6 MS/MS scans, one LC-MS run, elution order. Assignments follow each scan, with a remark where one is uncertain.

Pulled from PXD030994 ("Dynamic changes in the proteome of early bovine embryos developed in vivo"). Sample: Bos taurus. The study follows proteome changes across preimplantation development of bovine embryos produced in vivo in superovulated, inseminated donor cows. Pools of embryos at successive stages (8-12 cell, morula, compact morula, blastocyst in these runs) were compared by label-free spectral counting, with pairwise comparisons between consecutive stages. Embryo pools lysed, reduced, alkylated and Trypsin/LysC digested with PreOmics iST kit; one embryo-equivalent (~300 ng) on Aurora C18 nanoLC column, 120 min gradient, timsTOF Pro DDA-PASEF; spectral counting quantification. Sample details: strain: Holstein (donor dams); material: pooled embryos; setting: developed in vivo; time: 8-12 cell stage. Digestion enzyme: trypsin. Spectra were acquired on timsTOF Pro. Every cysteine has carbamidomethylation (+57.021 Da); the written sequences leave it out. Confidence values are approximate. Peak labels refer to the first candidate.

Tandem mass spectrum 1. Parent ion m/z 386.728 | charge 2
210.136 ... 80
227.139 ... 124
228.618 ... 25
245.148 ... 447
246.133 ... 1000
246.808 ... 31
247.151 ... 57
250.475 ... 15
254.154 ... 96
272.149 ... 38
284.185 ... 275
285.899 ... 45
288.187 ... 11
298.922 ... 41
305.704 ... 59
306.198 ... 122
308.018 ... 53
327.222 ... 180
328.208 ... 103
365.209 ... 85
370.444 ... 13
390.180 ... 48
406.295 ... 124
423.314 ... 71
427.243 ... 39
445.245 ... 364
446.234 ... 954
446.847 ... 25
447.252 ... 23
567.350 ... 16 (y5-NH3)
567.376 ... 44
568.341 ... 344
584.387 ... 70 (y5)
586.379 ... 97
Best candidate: TSQVPLK 45%

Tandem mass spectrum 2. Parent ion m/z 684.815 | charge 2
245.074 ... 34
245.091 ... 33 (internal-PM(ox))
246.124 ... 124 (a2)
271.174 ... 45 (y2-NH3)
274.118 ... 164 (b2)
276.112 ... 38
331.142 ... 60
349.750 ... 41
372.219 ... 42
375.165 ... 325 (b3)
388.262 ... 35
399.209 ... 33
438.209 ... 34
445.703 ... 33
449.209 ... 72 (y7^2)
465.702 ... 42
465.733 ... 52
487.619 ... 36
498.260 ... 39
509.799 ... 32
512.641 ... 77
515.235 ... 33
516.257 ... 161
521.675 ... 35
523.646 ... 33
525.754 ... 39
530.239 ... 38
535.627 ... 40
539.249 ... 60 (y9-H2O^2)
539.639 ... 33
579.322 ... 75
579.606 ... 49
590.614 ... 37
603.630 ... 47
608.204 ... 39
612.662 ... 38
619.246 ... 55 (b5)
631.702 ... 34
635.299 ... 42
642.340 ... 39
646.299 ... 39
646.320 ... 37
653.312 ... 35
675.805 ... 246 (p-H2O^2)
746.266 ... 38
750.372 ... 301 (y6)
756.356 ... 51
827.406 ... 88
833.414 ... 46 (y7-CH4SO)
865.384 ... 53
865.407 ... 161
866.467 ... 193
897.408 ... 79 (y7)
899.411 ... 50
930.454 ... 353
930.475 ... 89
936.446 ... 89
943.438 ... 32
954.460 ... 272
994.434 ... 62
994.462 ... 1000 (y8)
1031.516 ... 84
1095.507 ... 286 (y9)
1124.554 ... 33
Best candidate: CLTPM(ox)M(ox)SEVIR 90%
Formula: C55H97N15O19S3; Stretches of unproven order: C1-L2, M6-R11

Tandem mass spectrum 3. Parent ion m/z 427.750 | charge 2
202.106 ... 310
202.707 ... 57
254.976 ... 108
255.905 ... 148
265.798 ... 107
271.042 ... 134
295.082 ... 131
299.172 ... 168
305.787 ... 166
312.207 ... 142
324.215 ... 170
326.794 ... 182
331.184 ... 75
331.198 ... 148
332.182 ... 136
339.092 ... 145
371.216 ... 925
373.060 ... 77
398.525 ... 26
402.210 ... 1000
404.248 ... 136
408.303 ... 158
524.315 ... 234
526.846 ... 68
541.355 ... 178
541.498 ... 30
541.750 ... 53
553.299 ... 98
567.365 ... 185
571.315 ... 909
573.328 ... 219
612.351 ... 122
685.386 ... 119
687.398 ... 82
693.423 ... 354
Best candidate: no peptide assigned

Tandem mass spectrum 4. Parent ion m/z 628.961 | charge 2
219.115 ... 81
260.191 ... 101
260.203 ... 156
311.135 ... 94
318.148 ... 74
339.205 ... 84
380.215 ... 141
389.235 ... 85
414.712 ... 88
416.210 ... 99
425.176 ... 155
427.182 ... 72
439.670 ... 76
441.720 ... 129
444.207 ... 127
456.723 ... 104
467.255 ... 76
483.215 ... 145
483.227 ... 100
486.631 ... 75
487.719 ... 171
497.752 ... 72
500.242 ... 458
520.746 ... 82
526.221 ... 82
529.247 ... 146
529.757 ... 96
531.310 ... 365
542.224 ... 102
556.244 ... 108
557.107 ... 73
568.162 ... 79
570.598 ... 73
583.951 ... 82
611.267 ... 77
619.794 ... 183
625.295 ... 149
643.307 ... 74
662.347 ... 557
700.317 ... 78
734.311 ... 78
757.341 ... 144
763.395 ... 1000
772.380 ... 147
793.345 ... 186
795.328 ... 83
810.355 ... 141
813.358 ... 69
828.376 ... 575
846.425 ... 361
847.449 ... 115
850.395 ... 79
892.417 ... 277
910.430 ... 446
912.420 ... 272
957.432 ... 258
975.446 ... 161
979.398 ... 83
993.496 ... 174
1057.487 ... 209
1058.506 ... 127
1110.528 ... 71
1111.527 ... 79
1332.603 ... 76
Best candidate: no confident match

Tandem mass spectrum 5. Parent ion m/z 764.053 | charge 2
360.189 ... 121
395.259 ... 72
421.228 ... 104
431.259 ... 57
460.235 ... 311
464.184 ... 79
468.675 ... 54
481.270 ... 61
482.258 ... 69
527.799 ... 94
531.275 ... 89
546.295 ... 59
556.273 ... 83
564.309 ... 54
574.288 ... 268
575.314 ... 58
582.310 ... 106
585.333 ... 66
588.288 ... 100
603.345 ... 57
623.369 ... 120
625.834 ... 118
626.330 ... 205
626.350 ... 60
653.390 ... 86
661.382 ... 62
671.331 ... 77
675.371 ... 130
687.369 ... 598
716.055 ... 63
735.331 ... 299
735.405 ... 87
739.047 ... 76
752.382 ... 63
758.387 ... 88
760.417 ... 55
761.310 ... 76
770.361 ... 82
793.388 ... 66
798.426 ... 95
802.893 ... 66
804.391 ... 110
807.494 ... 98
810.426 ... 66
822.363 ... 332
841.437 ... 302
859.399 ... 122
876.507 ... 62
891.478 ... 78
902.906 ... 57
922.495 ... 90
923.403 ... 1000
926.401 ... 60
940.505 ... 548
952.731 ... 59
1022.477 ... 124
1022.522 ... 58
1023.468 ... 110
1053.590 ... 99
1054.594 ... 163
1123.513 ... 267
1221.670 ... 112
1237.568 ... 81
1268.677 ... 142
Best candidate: no reliable match

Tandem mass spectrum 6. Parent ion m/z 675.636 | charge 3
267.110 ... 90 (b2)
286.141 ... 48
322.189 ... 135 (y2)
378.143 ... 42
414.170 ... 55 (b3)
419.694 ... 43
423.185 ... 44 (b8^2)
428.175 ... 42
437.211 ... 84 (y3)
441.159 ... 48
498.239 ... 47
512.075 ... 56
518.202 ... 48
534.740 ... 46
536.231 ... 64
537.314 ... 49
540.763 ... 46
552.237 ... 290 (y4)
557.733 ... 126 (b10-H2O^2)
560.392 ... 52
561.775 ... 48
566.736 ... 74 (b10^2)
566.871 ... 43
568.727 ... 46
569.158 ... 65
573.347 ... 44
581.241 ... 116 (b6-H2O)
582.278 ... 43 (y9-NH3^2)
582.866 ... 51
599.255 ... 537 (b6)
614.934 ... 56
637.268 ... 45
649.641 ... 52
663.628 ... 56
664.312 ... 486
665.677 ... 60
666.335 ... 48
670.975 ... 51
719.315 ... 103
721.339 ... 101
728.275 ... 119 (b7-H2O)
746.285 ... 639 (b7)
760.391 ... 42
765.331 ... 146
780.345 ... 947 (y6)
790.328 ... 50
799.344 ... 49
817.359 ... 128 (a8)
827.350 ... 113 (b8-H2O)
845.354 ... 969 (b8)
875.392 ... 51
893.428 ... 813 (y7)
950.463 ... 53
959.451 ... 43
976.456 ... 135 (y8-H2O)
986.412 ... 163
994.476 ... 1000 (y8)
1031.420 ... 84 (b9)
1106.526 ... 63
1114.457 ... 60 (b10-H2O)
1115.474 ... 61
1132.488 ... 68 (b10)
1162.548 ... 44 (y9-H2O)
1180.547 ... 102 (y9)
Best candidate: EHFGGAM(ox)VWTLDLDDFR 99%
Formula: C91H129N23O28S; Stretches of unproven order: E1-H2, G4-A6, D12-L13, F16-R17